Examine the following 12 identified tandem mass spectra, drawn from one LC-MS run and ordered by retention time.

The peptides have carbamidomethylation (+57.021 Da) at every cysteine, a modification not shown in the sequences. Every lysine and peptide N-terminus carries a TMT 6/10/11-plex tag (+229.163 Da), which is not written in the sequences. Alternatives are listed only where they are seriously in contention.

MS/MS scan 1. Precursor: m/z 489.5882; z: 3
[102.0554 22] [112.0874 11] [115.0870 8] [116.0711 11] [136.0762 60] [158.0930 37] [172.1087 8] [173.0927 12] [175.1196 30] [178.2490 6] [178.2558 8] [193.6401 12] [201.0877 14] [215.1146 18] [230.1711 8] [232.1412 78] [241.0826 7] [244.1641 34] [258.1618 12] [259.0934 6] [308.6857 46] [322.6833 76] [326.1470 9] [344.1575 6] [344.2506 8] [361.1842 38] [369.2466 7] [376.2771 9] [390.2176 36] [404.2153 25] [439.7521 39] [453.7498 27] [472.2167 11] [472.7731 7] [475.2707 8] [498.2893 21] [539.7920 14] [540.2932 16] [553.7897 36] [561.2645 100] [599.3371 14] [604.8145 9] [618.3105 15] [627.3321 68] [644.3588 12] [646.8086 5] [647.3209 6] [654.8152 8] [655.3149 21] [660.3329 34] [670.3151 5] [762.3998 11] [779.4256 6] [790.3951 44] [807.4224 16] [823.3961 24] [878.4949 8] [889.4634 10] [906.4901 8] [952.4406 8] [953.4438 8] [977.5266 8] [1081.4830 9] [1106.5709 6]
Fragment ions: y1 (175.1196); y2 (232.1412); y3 (361.1842); y5 (561.2645); y6 (660.3329); y7 (823.3961); y8 (952.4406); y9 (1081.4830); b1++ (193.6401); b2++ (258.1618); b3 (644.3588); b3++ (322.6833); b4 (807.4224); b4++ (404.2153); b5 (906.4901); b5++ (453.7498); b6 (977.5266); b7 (1106.5709); b7++ (553.7897); b8++ (618.3105); y1-NH3 (158.0930); y2-NH3 (215.1146); y3-NH3 (344.1575); y4-H2O (472.2167); b2-NH3 (498.2893); b3-NH3 (627.3321); b4-NH3 (790.3951); b5-NH3 (889.4634); a4 (779.4256); a5 (878.4949); int AE-CO (173.0927); int AE (201.0877); int EE-H2O (241.0826); int EE (259.0934); E immonium (102.0554); R-NH3 immonium (112.0874); Y immonium (136.0762); whole tag (230.1711); y8 13C (953.4438)
Top hit: REEYVAEEGR [99%]
Backbone bonds with an ion: 9 of 9
Residues whose order the peaks leave open: none

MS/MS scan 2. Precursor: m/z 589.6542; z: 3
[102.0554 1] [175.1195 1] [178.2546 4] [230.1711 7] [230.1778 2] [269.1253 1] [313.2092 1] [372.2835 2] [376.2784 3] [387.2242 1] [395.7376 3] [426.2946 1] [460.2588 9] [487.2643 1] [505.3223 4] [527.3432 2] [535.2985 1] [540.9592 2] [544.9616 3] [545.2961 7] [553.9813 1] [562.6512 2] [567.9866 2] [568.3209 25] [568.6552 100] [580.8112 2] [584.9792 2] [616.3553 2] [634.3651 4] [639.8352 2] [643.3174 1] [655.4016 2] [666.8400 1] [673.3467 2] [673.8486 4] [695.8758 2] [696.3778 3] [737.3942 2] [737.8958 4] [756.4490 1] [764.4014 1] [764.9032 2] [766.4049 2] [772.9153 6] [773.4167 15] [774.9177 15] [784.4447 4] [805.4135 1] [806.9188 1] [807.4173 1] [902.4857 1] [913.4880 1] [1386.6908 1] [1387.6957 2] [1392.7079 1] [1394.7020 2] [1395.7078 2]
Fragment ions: y1 (376.2784); y2 (505.3223); y3 (634.3651); y4++ (395.7376); y5++ (460.2588); y9++ (695.8758); y3-H2O (616.3553); y4-NH3++ (387.2242); y5-NH3 (902.4857); b2-CH4SO (426.2946); b3-CH4SO (527.3432); b4-CH4SO (655.4016); b5-CH4SO (784.4447); b6-CH4SO (913.4880); parent-CH4SO+++ (568.3209); E immonium (102.0554); whole tag (230.1711); y9++ 13C (696.3778)
Top hit: M[Oxidation]LTQEEREEK [90%]
Backbone bonds with an ion: 6 of 9
Residues whose order the peaks leave open: L2-E5

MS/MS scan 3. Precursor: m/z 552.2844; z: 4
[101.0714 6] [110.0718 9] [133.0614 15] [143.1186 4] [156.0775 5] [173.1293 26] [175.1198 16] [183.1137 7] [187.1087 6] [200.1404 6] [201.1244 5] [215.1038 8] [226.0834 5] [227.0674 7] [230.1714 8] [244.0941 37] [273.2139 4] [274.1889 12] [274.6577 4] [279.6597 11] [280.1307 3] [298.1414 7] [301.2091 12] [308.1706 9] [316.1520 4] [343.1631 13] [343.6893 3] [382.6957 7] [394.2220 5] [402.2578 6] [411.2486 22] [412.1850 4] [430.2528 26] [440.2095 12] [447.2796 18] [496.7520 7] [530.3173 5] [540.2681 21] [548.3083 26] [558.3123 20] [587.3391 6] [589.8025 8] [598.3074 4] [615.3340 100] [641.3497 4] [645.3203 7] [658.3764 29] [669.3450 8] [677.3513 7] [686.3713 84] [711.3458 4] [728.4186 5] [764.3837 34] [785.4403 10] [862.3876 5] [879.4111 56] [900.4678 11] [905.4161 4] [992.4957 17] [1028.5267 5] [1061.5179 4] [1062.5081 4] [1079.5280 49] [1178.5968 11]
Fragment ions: y1 (175.1198); y2 (274.1889); y3 (411.2486); y4 (548.3083); y4++ (274.6577); y5 (677.3513); y6 (764.3837); y6++ (382.6957); y7 (879.4111); y7++ (440.2095); y8 (992.4957); y8++ (496.7520); y9 (1079.5280); y9++ (540.2681); y10 (1178.5968); y10++ (589.8025); y12++ (711.3458); b1 (301.2091); b2 (430.2528); b3 (558.3123); b4 (615.3340); b5 (686.3713); b6 (785.4403); b7 (900.4678); b8 (1028.5267); y3-NH3 (394.2220); y7-NH3 (862.3876); y9-H2O (1061.5179); y9-NH3 (1062.5081); y11-NH3++ (645.3203); b4-NH3 (598.3074); b5-NH3 (669.3450); a1 (273.2139); a2 (402.2578); a3 (530.3173); a4 (587.3391); a5 (658.3764); int SI-CO (173.1293); int SI-H2O (183.1137); int VS (187.1087); int SI (201.1244); int VD (215.1038); int DQ (244.0941); int SID-H2O (298.1414); int SID (316.1520); int VDQ (343.1631); Q immonium (101.0714); H immonium (110.0718); whole tag (230.1714)
Top hit: AEQGAVDQVSIDSEHHVR [99%]
Backbone bonds with an ion: 17 of 17
Residues whose order the peaks leave open: none

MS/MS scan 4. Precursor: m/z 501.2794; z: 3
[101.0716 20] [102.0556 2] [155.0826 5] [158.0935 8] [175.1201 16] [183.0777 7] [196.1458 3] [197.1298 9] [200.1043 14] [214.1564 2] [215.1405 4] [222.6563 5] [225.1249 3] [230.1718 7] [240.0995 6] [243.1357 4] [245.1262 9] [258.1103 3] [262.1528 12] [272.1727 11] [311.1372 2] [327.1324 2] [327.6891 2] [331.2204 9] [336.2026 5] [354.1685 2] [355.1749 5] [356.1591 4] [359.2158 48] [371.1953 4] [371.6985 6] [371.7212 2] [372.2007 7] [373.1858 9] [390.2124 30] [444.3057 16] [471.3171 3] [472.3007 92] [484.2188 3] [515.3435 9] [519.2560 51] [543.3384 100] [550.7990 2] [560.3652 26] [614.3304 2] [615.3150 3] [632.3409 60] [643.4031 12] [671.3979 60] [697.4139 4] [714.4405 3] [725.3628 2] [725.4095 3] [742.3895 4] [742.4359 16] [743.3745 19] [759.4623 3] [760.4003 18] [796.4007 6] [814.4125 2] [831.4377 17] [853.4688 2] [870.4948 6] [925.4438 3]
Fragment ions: y1 (175.1201); y2 (262.1528); y3 (390.2124); y4 (519.2560); y5 (632.3409); y6 (760.4003); y7 (831.4377); b1 (359.2158); b2 (472.3007); b3 (543.3384); b4 (671.3979); b5 (742.4359); b6 (870.4948); y1-NH3 (158.0935); y2-NH3 (245.1262); y3-H2O (372.2007); y3-NH3 (373.1858); y5-H2O (614.3304); y5-NH3 (615.3150); y6-H2O (742.3895); y6-NH3 (743.3745); y6-H2O++ (371.6985); y7-NH3 (814.4125); b5-NH3 (725.4095); b6-NH3 (853.4688); a1 (331.2204); a2 (444.3057); a3 (515.3435); a4 (643.4031); a5 (714.4405); int AQ (200.1043); int LE-CO (215.1405); int LE-H2O (225.1249); int EQ-H2O (240.0995); int LE (243.1357); int EQ (258.1103); int QLE (371.1953); Q immonium (101.0716); E immonium (102.0556); whole tag (230.1718)
Top hit: EIAQAQLEQSR [99%]
Backbone bonds with an ion: 10 of 10
Residues whose order the peaks leave open: none

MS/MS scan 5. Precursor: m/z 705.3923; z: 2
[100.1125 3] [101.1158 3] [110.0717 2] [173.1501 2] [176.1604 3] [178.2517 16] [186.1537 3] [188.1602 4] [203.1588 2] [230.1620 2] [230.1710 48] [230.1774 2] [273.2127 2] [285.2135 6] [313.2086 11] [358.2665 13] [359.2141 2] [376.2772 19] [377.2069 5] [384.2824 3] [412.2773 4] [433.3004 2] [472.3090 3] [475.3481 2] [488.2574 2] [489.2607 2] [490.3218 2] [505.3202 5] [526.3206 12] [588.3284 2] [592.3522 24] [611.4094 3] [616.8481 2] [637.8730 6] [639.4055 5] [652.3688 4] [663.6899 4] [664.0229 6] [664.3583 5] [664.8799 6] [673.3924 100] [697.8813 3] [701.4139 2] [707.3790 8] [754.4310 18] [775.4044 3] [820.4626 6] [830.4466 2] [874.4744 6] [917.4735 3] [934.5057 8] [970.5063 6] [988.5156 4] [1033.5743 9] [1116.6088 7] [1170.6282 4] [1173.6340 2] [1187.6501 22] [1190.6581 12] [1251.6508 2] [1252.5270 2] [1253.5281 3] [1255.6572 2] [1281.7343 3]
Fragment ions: y1 (376.2772); y2 (505.3202); y3 (592.3522); y4 (707.3790); y5 (820.4626); y6 (934.5057); y7 (1033.5743); b1 (377.2069); y1-H2O (358.2665); y6-NH3 (917.4735); b2-CH4SO (412.2773); b3-CH4SO (526.3206); b4-CH4SO (639.4055); b5-CH4SO (754.4310); b7-CH4SO (970.5063); parent-CH4SO++ (673.3924); whole tag (230.1710)
Top hit: M[Oxidation]VNIDSEK [99%]
Backbone bonds with an ion: 7 of 7
Residues whose order the peaks leave open: none

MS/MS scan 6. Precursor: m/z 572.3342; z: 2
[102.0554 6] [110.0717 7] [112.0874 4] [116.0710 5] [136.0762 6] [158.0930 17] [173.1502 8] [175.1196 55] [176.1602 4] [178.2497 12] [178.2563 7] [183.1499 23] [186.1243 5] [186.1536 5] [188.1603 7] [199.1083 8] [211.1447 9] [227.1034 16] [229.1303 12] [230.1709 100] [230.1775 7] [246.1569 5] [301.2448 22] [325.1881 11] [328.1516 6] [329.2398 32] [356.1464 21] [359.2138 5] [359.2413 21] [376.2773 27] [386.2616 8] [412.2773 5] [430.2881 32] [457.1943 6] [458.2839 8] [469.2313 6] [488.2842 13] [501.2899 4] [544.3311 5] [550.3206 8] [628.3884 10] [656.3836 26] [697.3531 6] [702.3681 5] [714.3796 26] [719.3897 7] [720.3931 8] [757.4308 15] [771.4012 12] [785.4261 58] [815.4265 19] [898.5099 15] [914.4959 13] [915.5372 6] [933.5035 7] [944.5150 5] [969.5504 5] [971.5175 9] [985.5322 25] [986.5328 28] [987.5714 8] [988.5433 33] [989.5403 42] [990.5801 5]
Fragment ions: y1 (175.1196); y2 (246.1569); y3 (359.2413); y4 (488.2842); y6 (714.3796); y7 (815.4265); b1 (329.2398); b2 (430.2881); b4 (656.3836); b5 (785.4261); b6 (898.5099); b7 (969.5504); y1-NH3 (158.0930); y2-NH3 (229.1303); y6-NH3 (697.3531); b2-H2O (412.2773); a1 (301.2448); a4 (628.3884); a5 (757.4308); int TPE (328.1516); int PEE (356.1464); int TPEE (457.1943); int PEEL (469.2313); E immonium (102.0554); R-NH3 immonium (112.0874); whole tag (230.1709)
Top hit: VTPEELAR [99%]
Backbone bonds with an ion: 6 of 7
Residues whose order the peaks leave open: P3-E4

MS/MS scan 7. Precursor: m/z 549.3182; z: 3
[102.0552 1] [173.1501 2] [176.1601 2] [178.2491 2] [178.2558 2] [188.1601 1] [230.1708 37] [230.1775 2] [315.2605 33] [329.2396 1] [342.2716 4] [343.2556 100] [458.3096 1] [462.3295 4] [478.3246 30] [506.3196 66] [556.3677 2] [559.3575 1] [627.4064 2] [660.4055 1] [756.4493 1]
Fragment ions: y4 (458.3096); y5 (559.3575); y6 (660.4055); b1 (329.2396); b4 (556.3677); b5 (627.4064); b6 (756.4493); E immonium (102.0552); whole tag (230.1708)
Top hit: VLGGAEETTTGILR [90%]
Backbone bonds with an ion: 7 of 13
Residues whose order the peaks leave open: L2-G4, E7-T8, G11-R14

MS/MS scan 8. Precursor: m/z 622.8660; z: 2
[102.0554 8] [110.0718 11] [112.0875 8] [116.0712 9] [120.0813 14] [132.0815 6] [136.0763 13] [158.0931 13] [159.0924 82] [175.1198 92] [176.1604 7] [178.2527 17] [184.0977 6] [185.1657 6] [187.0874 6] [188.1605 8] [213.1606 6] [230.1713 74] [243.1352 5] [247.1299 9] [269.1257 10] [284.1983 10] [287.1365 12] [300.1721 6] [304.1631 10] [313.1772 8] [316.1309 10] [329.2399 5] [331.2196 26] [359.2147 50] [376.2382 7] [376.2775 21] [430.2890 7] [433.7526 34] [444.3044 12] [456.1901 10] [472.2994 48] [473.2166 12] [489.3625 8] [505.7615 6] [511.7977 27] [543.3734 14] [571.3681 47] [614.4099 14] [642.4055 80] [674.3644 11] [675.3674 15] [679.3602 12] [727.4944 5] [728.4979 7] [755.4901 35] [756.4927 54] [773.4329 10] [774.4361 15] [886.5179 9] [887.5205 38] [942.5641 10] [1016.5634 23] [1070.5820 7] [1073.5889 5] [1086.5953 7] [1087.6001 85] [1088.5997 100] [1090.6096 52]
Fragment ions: y1 (175.1198); y2 (304.1631); y5 (674.3644); y6 (773.4329); y7 (886.5179); b1 (359.2147); b2 (472.2994); b3 (571.3681); b4 (642.4055); b5 (755.4901); y1-NH3 (158.0931); y2-NH3 (287.1365); y3-NH3 (473.2166); a1 (331.2196); a2 (444.3044); a3 (543.3734); a4 (614.4099); a5 (727.4944); int LV-CO (185.1657); int LV (213.1606); int LVA (284.1983); int LW (300.1721); int WE (316.1309); E immonium (102.0554); R-NH3 immonium (112.0875); W immonium (159.0924); whole tag (230.1713)
Top hit: ELVALWER [99%]
Backbone bonds with an ion: 7 of 7
Residues whose order the peaks leave open: none

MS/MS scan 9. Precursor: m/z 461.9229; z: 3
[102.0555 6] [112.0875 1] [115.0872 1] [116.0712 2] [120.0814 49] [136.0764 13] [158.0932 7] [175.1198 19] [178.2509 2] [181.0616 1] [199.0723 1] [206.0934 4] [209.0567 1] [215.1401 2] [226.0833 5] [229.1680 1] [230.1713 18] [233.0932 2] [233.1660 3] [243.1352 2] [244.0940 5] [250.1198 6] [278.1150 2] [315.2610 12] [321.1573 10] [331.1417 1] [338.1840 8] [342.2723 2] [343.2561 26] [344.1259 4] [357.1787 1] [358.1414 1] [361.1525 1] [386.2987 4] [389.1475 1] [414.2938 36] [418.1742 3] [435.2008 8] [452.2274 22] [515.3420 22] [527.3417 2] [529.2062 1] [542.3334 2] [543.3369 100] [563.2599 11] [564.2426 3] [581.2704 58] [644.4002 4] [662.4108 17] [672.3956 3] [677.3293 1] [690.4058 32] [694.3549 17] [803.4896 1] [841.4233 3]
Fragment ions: y1 (175.1198); y2 (338.1840); y3 (452.2274); y4 (581.2704); y5 (694.3549); y6 (841.4233); b1 (343.2561); b2 (414.2938); b3 (543.3369); b4 (690.4058); b5 (803.4896); y1-NH3 (158.0932); y2-NH3 (321.1573); y3-NH3 (435.2008); y4-H2O (563.2599); y4-NH3 (564.2426); y5-NH3 (677.3293); b4-H2O (672.3956); a1 (315.2610); a2 (386.2987); a3 (515.3420); a4 (662.4108); int IE-CO (215.1401); int EN-H2O (226.0833); int IE (243.1352); int EN (244.0940); int NY-CO (250.1198); int NY (278.1150); int IEN (357.1787); E immonium (102.0555); R-NH3 immonium (112.0875); F immonium (120.0814); Y immonium (136.0764); whole tag (230.1713)
Top hit: IAEFIENYR [99%]
Backbone bonds with an ion: 8 of 8
Residues whose order the peaks leave open: none

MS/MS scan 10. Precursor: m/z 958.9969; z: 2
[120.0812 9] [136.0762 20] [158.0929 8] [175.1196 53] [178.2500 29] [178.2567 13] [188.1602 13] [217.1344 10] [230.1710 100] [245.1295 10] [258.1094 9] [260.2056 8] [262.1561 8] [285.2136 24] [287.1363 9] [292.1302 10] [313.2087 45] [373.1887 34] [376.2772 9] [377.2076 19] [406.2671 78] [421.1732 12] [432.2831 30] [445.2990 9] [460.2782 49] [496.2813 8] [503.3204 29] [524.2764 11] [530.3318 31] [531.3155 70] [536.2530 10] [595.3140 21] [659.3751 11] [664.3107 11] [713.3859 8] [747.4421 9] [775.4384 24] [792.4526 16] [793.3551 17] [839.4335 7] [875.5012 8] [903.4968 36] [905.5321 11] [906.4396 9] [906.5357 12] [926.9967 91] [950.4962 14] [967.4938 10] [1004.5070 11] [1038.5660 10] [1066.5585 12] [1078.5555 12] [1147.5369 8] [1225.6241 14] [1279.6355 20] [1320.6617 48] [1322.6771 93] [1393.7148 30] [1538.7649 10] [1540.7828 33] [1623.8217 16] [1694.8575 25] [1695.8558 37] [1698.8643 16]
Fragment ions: y1 (175.1196); y4 (530.3318); y5 (659.3751); y7 (950.4962); y8 (1078.5555); y9 (1225.6241); y10 (1322.6771); y11 (1393.7148); y12 (1540.7828); b1 (377.2076); b2 (524.2764); b3 (595.3140); b5 (839.4335); b6 (967.4938); y1-NH3 (158.0929); y2-NH3 (287.1363); b2-CH4SO (460.2782); b3-CH4SO (531.3155); b5-CH4SO (775.4384); b6-CH4SO (903.4968); b7-CH4SO (1066.5585); a2 (496.2813); parent-CH4SO++ (926.9967); int PFQ (373.1887); int YQE (421.1732); int PFQY (536.2530); int PFQYQ (664.3107); int PFQYQE (793.3551); F immonium (120.0812); Y immonium (136.0762); whole tag (230.1710)
Top hit: M[Oxidation]FAPFQYQELIER [99%]
Backbone bonds with an ion: 9 of 12
Residues whose order the peaks leave open: Y7-Q8, L10-E12

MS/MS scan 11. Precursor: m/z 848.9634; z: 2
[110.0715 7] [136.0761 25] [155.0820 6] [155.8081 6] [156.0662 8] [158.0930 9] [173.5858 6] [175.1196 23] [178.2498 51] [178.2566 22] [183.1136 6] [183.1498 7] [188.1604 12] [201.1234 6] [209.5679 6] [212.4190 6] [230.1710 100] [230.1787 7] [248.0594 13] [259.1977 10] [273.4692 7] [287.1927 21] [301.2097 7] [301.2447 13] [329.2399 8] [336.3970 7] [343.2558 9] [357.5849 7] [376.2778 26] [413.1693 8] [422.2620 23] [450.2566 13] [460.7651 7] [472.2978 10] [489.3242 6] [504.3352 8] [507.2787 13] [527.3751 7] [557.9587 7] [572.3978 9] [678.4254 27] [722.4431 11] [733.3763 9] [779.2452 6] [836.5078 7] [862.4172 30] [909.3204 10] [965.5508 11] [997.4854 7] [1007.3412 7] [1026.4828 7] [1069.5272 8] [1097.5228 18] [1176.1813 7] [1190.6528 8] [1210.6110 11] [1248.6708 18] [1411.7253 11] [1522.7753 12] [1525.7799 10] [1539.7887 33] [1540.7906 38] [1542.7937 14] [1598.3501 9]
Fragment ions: y1 (175.1196); y10 (1190.6528); b1 (287.1927); b2 (450.2566); b3 (507.2787); b5 (733.3763); b6 (862.4172); y1-NH3 (158.0930); a1 (259.1977); a2 (422.2620); int GPEE (413.1693); Y immonium (136.0761); whole tag (230.1710)
Top hit: GYGPEEYALSILR [99%]
Backbone bonds with an ion: 6 of 12
Residues whose order the peaks leave open: P4-E5, Y7-L12

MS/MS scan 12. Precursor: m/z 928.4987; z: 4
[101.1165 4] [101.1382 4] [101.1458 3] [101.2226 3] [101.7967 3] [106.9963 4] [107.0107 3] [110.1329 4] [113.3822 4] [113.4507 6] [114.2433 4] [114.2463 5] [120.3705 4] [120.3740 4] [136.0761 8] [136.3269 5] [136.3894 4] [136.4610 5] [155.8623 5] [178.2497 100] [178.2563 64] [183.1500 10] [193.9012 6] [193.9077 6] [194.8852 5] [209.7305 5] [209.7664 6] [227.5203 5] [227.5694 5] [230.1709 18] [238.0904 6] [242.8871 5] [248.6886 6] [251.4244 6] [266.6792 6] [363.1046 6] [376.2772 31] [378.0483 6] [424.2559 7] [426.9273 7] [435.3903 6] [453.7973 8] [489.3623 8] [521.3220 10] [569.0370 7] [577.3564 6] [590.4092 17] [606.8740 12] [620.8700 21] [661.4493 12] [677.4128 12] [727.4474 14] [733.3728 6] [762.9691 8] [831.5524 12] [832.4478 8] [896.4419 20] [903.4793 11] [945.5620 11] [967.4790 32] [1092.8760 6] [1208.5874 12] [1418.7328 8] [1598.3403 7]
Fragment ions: y1 (376.2772); y2 (489.3623); y3 (590.4092); y4 (661.4493); y6 (831.5524); b5 (896.4419); b6 (967.4790); b9 (1208.5874); b11 (1418.7328); b4-CH4SO (733.3728); b5-CH4SO (832.4478); b6-CH4SO (903.4793); Y immonium (136.0761); whole tag (230.1709)
Top hit: YM[Oxidation]EQVAPSGPIYQAGTLSGNPLAM[Oxidation]AAGLATLK [90%]
Backbone bonds with an ion: 9 of 31
Residues whose order the peaks leave open: Y1-V5, P7-G9, P10-I11, Y12-A26, G27-L28

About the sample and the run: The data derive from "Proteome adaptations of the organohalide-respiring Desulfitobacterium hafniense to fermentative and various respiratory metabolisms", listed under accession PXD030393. Sample species: Desulfitobacterium hafniense DCB-2. The sample: strain: DCB-2; material: cells; extract: OFF-Gel peptide fraction; fraction: 02. The protease here was trypsin. The peptide ions were fragmented by HCD; the mass spectrometer was Orbitrap Fusion Lumos.